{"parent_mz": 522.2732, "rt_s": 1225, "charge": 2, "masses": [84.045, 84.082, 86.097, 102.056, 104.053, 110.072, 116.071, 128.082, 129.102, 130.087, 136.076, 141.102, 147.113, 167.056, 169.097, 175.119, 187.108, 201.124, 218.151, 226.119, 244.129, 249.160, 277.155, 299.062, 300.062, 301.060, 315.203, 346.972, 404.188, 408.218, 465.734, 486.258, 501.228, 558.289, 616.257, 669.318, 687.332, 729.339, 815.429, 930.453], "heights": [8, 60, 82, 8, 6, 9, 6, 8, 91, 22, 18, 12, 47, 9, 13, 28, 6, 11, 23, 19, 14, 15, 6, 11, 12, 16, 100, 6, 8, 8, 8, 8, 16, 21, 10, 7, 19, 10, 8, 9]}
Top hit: IDKEGADPAK - secure, 99%
Modifications: none | Formula: C44H74N12O17 | Theoretical neutral mass: 1042.5295 Da | Precursor error: +2.3 ppm | Matched intensity: 74% | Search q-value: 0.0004 | Protein: Translation initiation factor IF-2 (infB, I7FJV9) | Residues: 545-554 | Taxon: Mycolicibacterium smegmatis | Precursor neutral mass: 1042.532 Da | Stretches of unproven order: G5-D7
Annotation: 84.045 is imm E-18 | 84.082 is imm K-17 | 86.097 is imm L/I | 102.056 is imm E | 129.102 is y1-18 | 130.087 is y1-17 | 141.102 is int. PA-28 | 147.113 is y1 | 169.097 is int. PA | 201.124 is a2 | 218.151 is y2 | 244.129 is int. DK | 315.203 is y3 | 408.218 is y8^2 | 465.734 is y9^2 | 486.258 is b4 | 558.289 is y6 | 669.318 is y7-18 | 687.332 is y7 | 729.339 is b7 | 815.429 is y8 | 930.453 is y9

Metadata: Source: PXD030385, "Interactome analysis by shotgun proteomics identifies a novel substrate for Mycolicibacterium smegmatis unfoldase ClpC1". Material from Mycolicibacterium smegmatis MC2 155 was analysed. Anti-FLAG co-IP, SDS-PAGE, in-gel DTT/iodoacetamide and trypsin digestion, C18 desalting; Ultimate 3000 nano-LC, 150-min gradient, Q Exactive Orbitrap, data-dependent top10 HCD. Enzyme used for proteolysis: trypsin. Run on Q Exactive.